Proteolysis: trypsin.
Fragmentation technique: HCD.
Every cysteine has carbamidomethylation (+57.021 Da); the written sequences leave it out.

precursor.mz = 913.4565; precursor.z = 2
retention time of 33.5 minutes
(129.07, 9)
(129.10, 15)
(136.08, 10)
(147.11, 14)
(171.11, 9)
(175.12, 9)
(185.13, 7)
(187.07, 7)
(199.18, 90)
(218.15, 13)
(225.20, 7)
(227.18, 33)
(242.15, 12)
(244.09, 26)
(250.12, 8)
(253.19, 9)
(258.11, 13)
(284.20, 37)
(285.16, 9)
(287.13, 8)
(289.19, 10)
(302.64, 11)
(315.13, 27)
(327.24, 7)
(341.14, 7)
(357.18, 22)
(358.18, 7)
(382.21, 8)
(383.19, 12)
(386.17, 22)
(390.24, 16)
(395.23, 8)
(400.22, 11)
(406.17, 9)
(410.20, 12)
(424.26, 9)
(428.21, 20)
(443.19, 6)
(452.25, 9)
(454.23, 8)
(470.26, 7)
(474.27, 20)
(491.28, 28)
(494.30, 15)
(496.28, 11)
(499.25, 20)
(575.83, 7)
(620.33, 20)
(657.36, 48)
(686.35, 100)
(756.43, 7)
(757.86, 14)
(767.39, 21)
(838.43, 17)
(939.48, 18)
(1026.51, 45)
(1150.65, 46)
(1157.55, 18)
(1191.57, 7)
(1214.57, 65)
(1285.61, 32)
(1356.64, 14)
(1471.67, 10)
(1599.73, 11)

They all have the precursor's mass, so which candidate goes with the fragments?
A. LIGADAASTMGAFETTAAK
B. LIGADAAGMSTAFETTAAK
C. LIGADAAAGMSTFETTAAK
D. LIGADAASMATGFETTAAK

It is B, LIGADAAGMSTAFETTAAK. Matched b and y ions by option: 17 for A, 19 for B, 15 for C and 15 for D.

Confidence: 99%
What each peak is: 129.07: internal GA; 129.10: y1-H2O; 147.11: y1; 171.11: internal IG; 187.07: internal AD; 199.18: a2; 218.15: y2; 227.18: b2; 242.15: internal IGA; 244.09: internal GAD; 258.11: internal ADA; 284.20: b3; 289.19: y3; 315.13: internal GADA; 357.18: internal IGAD; 390.24: y4; 452.25: b5-H2O; 470.26: b5; 491.28: y5; 620.33: y6; 767.39: y7; 838.43: y8; 939.48: y9; 1026.51: y10; 1157.55: y11; 1214.57: y12; 1285.61: y13; 1356.64: y14; 1471.67: y15; 1599.73: y17